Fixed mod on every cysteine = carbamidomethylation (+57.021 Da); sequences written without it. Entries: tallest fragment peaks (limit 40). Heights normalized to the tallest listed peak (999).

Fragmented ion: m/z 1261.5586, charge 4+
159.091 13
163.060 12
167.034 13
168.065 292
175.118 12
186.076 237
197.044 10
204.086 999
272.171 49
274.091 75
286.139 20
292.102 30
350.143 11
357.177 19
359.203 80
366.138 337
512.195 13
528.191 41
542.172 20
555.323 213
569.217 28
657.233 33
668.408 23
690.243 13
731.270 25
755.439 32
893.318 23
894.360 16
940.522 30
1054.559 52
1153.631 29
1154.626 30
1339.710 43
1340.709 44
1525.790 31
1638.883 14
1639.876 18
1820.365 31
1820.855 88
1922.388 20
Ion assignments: no assignments
Ranking: unidentified

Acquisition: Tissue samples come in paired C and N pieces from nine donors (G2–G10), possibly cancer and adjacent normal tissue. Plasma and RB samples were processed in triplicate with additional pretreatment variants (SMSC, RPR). Proteolysis: trypsin. Spectra were acquired by HCD fragmentation.